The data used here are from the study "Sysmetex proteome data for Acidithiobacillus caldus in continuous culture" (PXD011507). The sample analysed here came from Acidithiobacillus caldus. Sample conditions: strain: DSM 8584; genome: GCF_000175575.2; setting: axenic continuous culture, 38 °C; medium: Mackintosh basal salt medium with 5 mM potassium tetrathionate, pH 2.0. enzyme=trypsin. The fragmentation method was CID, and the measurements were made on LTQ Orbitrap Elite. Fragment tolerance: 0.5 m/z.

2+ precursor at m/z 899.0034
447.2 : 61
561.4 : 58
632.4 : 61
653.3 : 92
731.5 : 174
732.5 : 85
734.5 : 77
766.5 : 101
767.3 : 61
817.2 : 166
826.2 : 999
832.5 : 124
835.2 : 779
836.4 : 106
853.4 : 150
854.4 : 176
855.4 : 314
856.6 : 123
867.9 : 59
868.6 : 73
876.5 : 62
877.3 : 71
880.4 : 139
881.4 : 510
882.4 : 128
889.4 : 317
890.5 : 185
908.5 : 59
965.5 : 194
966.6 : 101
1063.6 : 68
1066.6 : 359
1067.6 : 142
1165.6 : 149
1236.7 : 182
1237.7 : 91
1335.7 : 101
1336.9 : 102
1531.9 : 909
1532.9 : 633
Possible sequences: {"KHPVVAVTGSSGAGTTTVK": 0.99}
Chemical formula: C77H133N23O26
Share of listed intensity explained: 65%
Backbone bonds with an ion: 9 of 18
Residues the ladder does not order: P3-V4, G12-K19
Fragment matches: 561.4 = b5, 632.4 = b6, 731.5 = b7, 732.5 = b7 isotope, 734.5 = y8, 766.5 = y17++, 826.2 = b18++ or y18-H2O++, 832.5 = b8, 835.2 = y18++, 908.5 = y10, 965.5 = y11, 966.6 = y11 isotope, 1063.6 = b11, 1066.6 = y12, 1067.6 = y12 isotope, 1165.6 = y13, 1236.7 = y14, 1237.7 = y14 isotope, 1335.7 = y15, 1531.9 = y17, 1532.9 = y17 isotope